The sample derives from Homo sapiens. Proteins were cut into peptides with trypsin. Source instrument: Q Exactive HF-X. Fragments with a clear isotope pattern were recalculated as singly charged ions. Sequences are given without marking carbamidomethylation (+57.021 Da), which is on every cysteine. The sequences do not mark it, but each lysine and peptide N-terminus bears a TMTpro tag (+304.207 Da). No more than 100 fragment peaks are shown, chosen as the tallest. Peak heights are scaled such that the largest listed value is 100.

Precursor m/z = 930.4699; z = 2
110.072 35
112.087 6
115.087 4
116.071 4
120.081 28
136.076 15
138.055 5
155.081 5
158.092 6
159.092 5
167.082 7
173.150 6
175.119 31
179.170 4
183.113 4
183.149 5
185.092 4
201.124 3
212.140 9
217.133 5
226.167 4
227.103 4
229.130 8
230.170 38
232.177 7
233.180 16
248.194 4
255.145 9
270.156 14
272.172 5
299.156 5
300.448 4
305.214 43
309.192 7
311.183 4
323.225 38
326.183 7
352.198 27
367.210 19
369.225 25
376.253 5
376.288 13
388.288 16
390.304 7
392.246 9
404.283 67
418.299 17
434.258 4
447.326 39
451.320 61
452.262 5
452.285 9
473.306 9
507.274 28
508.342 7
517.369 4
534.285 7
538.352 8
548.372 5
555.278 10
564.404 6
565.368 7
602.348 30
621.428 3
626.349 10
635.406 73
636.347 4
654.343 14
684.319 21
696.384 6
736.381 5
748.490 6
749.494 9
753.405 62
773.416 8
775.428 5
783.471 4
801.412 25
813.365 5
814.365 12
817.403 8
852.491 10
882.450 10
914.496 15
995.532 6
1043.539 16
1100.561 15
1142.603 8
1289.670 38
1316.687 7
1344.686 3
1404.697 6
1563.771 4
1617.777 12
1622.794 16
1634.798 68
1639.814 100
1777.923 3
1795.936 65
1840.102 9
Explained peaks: 175.119 -> y(1), 272.172 -> y(2), 369.225 -> y(3), 817.403 -> y(7), 392.246 -> b(1), 507.274 -> b(2), 654.343 -> b(3), 801.412 -> b(4), 914.496 -> b(5), 1043.539 -> b(6), 1100.561 -> b(7), 1344.686 -> b(9), 158.092 -> y(1)-NH3, 255.145 -> y(2)-NH3, 352.198 -> y(3)-NH3, 452.262 -> y(4)-CH4SO, 696.384 -> y(6)-CH4SO, 753.405 -> y(7)-CH4SO, 882.450 -> y(8)-CH4SO, 995.532 -> y(9)-CH4SO, 1142.603 -> y(10)-CH4SO, 1289.670 -> y(11)-CH4SO, 1404.697 -> y(12)-CH4SO, 626.349 -> a(3), 773.416 -> a(4), 1316.687 -> a(9), 112.087 -> immonium R-NH3, 120.081 -> immonium F, 305.214 -> tag ion
First choice: SDFFLEGPFM[Oxidation]PPR (confident)
PTMs: oxidation on M10 | Formula: C81[13C]7H127N17[15N]2O23S | Mass error: +0.2 ppm | Intensity explained: 31% | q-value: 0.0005 | From protein: Eukaryotic translation initiation factor 4 gamma 2 (EIF4G2, P78344) | Protein positions: 348-360 | Residues the ladder does not order: P8-F9